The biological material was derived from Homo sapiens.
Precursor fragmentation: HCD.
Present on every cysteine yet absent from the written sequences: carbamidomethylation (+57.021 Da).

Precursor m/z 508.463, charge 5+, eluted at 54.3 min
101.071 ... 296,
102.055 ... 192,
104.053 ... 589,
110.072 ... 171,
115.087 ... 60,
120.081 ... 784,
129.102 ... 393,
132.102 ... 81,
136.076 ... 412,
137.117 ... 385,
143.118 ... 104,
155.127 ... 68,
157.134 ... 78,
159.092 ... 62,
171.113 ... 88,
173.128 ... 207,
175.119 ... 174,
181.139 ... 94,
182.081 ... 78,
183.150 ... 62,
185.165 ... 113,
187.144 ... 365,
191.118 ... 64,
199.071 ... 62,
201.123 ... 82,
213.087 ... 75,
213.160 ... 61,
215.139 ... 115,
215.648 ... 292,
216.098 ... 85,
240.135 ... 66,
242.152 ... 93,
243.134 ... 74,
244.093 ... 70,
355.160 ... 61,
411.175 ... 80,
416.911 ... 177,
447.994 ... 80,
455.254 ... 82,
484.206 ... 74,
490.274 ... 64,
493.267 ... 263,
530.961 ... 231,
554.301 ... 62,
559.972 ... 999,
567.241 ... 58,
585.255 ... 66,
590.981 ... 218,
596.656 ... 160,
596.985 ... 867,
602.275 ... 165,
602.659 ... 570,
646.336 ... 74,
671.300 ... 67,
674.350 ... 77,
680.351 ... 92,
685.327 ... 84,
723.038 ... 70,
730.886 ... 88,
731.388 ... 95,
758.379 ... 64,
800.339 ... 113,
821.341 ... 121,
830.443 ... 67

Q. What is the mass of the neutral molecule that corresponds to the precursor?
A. 2537.279 Da, which is the difference m/z − 1.00728 multiplied by 5.

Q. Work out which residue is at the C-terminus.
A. Arginine [R].

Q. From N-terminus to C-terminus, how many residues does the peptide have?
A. A total of 21 residues.

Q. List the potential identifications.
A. NEKETMQSLNDRLASYLDRVR (confident, 99%)

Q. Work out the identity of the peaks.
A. immonium Q = 101.071, immonium E = 102.055, immonium M = 104.053, immonium Y = 136.076, int. SL-CO = 173.128, y1+ = 175.119, int. SL = 201.123, y3++ = 215.648, a2+ = 216.098, b2+ = 244.093, b3-NH3+ = 355.160, y10+++ = 416.911, y11+++ = 455.254, b4-NH3+ = 484.206, y8++ = 490.274, y12+++ = 493.267, y13+++ = 530.961, y14+++ = 559.972, b5-NH3+ = 585.255, b5+ = 602.275, y15+++ = 602.659, y16+++ = 646.336, y18+++ = 723.038, y12-NH3++ = 730.886, y12-NH3++ M+1 = 731.388, y14-H2O++ = 830.443

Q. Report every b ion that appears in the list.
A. b2 and b5.

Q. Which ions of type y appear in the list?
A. y1, y3, y8, y10, y11, y12, y13, y14, y15, y16 and y18.